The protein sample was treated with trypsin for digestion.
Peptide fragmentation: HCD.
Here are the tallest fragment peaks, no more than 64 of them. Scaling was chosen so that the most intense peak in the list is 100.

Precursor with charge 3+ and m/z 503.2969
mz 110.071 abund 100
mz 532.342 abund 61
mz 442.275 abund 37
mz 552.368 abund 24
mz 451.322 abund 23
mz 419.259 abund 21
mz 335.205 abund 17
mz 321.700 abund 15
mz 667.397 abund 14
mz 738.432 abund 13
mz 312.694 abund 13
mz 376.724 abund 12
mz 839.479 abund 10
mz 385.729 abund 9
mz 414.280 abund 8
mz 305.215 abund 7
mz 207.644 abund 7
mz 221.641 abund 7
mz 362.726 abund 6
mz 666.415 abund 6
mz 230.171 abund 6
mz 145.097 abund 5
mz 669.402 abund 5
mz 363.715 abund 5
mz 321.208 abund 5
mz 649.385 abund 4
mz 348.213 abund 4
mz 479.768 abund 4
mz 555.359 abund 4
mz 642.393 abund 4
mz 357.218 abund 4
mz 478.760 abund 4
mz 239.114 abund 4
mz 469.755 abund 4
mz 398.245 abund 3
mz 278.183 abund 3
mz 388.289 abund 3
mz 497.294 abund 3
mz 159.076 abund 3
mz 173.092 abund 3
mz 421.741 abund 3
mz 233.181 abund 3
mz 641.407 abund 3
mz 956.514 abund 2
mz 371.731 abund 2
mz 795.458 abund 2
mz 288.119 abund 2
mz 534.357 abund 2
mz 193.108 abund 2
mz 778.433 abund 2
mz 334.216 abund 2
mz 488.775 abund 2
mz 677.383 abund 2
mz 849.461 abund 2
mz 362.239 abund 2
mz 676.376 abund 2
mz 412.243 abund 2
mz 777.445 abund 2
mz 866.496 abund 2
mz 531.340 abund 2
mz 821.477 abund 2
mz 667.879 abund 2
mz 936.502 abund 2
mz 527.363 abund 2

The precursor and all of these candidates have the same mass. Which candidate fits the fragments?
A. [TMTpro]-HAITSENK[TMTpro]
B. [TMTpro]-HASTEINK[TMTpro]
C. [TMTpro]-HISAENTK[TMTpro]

Final answer: C, [TMTpro]-HISAENTK[TMTpro]. A count of matched b and y ions gives 3 for A, 3 for B and 15 for C.

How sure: 0.99
Peak identities:
| m/z | ion |
|---|---|
| 110.071 | imm H |
| 442.275 | b1 |
| 552.368 | y2 |
| 451.322 | y1 |
| 321.700 | b3++ |
| 312.694 | b3-H2O++ |
| 414.280 | a1 |
| 305.215 | cleaved tag |
| 221.641 | b1++ |
| 666.415 | y3 |
| 649.385 | y3-NH3 |
| 348.213 | b4-H2O++ |
| 555.359 | b2 |
| 642.393 | b3 |
| 357.218 | b4++ |
| 478.760 | b6++ |
| 469.755 | b6-H2O++ |
| 278.183 | b2++ |
| 497.294 | parent-H2O+++ |
| 159.076 | int. SA |
| 421.741 | b5++ |
| 956.514 | b6 |
| 795.458 | y4 |
| 288.119 | int. SAE |
| 534.357 | y2-H2O |
| 778.433 | y4-NH3 |
| 849.461 | y5-NH3 |
| 777.445 | y4-H2O |
| 866.496 | y5 |
| 936.502 | y6-NH3 |
| 527.363 | a2 |